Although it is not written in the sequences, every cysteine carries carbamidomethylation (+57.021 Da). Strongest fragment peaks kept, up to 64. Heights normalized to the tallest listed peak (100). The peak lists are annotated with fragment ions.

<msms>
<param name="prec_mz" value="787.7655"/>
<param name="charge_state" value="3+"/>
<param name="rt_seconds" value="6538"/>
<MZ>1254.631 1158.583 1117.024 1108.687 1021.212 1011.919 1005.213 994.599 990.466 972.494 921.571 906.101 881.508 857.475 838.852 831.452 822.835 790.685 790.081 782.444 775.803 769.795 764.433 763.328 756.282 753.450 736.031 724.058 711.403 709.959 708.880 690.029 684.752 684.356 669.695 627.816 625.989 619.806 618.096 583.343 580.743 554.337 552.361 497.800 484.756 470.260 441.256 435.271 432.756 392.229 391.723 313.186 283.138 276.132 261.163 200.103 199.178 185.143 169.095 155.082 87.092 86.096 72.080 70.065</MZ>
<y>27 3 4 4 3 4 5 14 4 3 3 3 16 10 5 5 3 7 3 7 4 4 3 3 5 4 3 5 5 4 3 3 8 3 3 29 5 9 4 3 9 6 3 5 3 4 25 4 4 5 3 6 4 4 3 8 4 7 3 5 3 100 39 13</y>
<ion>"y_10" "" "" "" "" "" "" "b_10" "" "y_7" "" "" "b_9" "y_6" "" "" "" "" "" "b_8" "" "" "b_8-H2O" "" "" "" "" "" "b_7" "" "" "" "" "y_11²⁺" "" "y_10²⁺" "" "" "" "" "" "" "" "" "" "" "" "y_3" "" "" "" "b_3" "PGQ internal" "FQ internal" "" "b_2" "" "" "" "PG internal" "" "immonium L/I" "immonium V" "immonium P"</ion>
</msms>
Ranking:
1) QALVDALAVLLPGQDFQFFLR (fairly high, 95%)
Formula: C112H173N27O29
Monoisotopic mass: 2360.2893 Da
Precursor mass error: -6.2 ppm
Explained intensity: 58%
Backbone bonds with an ion: 10 of 20

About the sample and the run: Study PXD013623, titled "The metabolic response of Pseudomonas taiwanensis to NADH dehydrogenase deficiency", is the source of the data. Organism(s): Pseudomonas taiwanensis. The study tests whether the three respiratory-chain NADH dehydrogenases of the obligate aerobe Pseudomonas taiwanensis are essential, and how knocking out their genes affects physiology and metabolism. Proteomes of wild type and knockout strains were sampled at early, mid and late exponential growth. The proteins underwent trypsin digestion. Instrument: 6550 iFunnel Q-TOF LC/MS.